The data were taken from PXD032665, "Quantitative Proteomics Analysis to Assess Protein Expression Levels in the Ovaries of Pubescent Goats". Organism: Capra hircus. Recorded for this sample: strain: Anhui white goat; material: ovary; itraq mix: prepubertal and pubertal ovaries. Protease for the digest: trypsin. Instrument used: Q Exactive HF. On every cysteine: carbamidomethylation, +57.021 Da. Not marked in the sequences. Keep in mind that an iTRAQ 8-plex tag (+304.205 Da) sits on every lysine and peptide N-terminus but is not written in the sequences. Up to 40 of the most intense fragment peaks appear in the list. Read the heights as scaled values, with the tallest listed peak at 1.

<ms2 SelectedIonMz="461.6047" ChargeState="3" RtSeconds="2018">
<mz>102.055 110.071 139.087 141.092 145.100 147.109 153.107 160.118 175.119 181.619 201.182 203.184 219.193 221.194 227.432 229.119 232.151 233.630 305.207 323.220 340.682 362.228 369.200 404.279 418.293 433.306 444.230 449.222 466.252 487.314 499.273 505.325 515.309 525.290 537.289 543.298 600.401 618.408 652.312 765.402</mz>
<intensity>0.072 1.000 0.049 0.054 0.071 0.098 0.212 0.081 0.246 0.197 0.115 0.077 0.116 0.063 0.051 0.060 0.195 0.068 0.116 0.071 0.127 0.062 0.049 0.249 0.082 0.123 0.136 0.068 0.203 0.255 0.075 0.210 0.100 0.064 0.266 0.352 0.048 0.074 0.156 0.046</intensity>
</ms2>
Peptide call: VTIIDAPGHR (99%)
Formula: C54[13C]7H103N18[15N]O17
Matched intensity: 52%
Neutral mass: 1381.792 Da
Cleavage: one end was not made by the enzyme
Residues the ladder does not order: G8-H9
Peak identities:
| m/z | ion |
|---|---|
| 175.119 | y1 |
| 369.200 | y3 |
| 466.252 | y4 |
| 233.630 | y4++ |
| 537.289 | y5 |
| 652.312 | y6 |
| 765.402 | y7 |
| 404.279 | b1 |
| 505.325 | b2 |
| 618.408 | b3 |
| 449.222 | y4-NH3 |
| 487.314 | b2-H2O |
| 600.401 | b3-H2O |
| 229.119 | internal ID |
| 110.071 | Imm-H |